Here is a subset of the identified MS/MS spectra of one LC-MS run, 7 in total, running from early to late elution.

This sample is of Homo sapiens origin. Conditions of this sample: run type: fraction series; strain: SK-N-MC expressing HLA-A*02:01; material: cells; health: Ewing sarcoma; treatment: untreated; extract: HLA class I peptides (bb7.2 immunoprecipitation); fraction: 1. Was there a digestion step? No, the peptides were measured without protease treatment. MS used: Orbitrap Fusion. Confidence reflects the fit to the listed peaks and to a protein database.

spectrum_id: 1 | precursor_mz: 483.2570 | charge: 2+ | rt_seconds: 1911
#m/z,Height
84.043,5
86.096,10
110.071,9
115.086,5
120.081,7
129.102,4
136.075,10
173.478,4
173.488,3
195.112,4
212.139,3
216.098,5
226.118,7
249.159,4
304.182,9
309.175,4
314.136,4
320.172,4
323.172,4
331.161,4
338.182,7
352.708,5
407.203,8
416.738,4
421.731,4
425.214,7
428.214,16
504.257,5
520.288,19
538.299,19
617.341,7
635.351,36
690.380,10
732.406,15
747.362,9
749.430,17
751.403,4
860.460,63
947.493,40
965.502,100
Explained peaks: y_3 +PQS 331.161, y_4 +P 428.214, b_3 +SLH 338.182, b_4 +S 425.214, b_5 +L 538.299, b_6 +P 635.351, b_7 +P 732.406, b_8 +Q 860.460, y_2-H2O 216.098, y_3-NH3 314.136, b_3-H2O 320.172, b_4-H2O 407.203, b_5-H2O 520.288, b_6-H2O 617.341, b_6-H2O^2 309.175, b_8-H2O^2 421.731, parent 965.502, int(PP) 195.112, int(PQ) 226.118, int(PPQ) 323.172, imm(Q-NH3) 84.043, imm(L/I) 86.096, imm(H) 110.071
Proposed peptide: SLHSLPPQS
Match confidence: very likely
Mods: none
Error: +1.7 ppm
Species: Homo sapiens
Order not fixed by the main ion series: S1-H3

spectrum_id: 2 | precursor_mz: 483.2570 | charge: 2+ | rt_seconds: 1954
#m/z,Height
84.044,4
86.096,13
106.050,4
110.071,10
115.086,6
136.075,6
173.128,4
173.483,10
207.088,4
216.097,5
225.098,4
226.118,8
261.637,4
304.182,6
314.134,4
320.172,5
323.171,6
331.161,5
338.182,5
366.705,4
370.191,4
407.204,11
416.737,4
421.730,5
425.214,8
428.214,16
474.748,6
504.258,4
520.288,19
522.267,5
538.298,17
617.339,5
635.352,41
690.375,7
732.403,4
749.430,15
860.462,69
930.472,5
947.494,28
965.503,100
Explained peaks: y_1 +S 106.050, y_3 +PQ 331.161, y_4 +P 428.214, b_3 +SLH 338.182, b_4 +S 425.214, b_5 +L 538.298, b_6 +P 635.352, b_7 +P 732.403, b_7^2 366.705, b_8 +Q 860.462, y_2-H2O 216.097, y_3-NH3 314.134, b_3-H2O 320.172, b_4-H2O 407.204, b_5-H2O 520.288, b_6-H2O 617.339, b_8-H2O^2 421.730, a_2 173.128, parent 965.503, int(HS-H2O) 207.088, int(HS) 225.098, int(PQ) 226.118, int(PPQ) 323.171, imm(Q-NH3) 84.044, imm(L/I) 86.096, imm(H) 110.071
Proposed peptide: SLHSLPPQS
Match confidence: very likely
Mods: none
Error: +1.7 ppm
Species: Homo sapiens
Order not fixed by the main ion series: S1-H3

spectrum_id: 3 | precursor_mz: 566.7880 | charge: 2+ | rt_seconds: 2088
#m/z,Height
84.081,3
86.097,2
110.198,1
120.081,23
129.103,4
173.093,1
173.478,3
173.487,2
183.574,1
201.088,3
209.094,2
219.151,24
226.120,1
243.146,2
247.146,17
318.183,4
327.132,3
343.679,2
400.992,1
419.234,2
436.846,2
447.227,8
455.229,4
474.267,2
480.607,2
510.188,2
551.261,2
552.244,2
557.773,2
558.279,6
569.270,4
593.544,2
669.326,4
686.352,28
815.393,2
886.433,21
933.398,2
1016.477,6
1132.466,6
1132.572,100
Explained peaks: y_4 474.267, y_6 +PD 686.352, y_6^2 343.679, y_7 +E 815.393, y_8 +A 886.433, b_2 +FV 247.146, b_3 +A 318.183, b_4 +E 447.227, y_6-NH3 669.326, a_2 219.151, a_4 419.234, parent-NH3^2 558.279, parent 1132.572, int(AE-CO) 173.093, int(AE) 201.088, int(NK) 243.146, int(PDN) 327.132, int(PDNK) 455.229, int(PDNKN) 569.270, imm(K-NH3) 84.081, imm(F) 120.081
Proposed peptide: FVAEPDNKNV
Match confidence: very likely
Mods: none
Error: +4.8 ppm
Species: Homo sapiens
Order not fixed by the main ion series: F1-V2, P5-D6, N7-V10

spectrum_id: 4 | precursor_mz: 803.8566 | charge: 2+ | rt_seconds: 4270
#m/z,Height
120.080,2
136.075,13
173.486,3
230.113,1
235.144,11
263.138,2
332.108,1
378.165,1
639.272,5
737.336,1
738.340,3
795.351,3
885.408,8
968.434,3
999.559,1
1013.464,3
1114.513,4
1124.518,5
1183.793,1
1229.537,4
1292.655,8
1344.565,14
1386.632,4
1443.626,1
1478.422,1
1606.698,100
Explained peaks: y_5 639.272, y_6 +V 738.340, y_7 +F 885.408, y_8 +Q 1013.464, y_9 +T 1114.513, y_10 +D 1229.537, y_11 +D 1344.565, y_12 +V 1443.626, b_2 +YV 263.138, b_3 +D 378.165, b_8 968.434, b_11 +RFD 1386.632, b_12^2 +S 737.336, a_2 235.144, parent 1606.698, int(TQ) 230.113, int(DDT) 332.108, imm(F) 120.080, imm(Y) 136.075
Proposed peptide: YVDDTQFVRFDSD
Match confidence: near certain
Mods: none
Error: +2.4 ppm
Order not fixed by the main ion series: R9-D11

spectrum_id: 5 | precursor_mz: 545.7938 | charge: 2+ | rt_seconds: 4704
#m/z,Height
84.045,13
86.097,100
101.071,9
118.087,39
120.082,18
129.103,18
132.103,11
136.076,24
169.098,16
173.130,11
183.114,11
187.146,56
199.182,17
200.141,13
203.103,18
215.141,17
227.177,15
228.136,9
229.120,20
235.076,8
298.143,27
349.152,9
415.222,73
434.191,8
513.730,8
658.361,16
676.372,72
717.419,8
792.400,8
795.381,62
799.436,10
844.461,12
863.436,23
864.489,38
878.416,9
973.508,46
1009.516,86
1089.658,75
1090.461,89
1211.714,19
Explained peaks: y_1 +V 118.087, y_4 +PAE 415.222, b_2 +TL 215.141, b_6 676.372, b_8 +PA 844.461, b_9 +E 973.508, y_2-H2O 229.120, b_6-H2O 658.361, a_2 187.146, int(PA) 169.098, int(PAE) 298.143, int(YQG) 349.152, imm(E-H2O) 84.045, imm(L/I) 86.097, imm(Q) 101.071, imm(Y) 136.076
Proposed peptide: TLYQGLPAEV
Match confidence: very likely
Mods: none
Error: +2.2 ppm
Species: Homo sapiens
Order not fixed by the main ion series: T1-L2, Y3-L6, P7-A8

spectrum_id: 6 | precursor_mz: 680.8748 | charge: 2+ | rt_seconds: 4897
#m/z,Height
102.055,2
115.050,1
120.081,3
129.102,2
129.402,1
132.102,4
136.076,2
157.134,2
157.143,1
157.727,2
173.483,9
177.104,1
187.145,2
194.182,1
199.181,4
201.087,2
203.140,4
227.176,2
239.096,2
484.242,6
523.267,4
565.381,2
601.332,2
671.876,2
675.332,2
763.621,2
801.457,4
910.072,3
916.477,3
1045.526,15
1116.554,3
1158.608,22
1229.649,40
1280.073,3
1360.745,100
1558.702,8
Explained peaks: y_1 +L 132.102, y_2 +A 203.140, b_2 +IL 227.176, b_7 801.457, b_8 +D 916.477, b_9 +E 1045.526, b_9^2 523.267, b_10 +L 1158.608, b_11 +A 1229.649, y_10-H2O 1116.554, a_2 199.181, parent-H2O^2 671.876, parent 1360.745, imm(E) 102.055
Proposed peptide: ILM(+15.99)KDLADELAL
Match confidence: very likely
Mods: oxidation on M3
Error: +2.3 ppm
Species: Homo sapiens
Order not fixed by the main ion series: M3-A7

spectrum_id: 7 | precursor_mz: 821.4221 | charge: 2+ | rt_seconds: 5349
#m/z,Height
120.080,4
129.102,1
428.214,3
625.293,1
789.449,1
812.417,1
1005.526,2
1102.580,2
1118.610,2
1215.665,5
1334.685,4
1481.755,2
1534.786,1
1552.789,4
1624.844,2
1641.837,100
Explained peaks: b_7 789.449, b_9 +TD 1005.526, b_10 +L 1118.610, b_12 +SE 1334.685, b_13 +F 1481.755, b_14 +A 1552.789, b_14-H2O 1534.786, parent-H2O^2 812.417, parent 1641.837, imm(F) 120.080
Proposed peptide: LLKDFTATDLSEFAA
Match confidence: very likely
Mods: none
Error: -0.1 ppm
Species: Homo sapiens
Order not fixed by the main ion series: L1-A7, T8-D9, S11-E12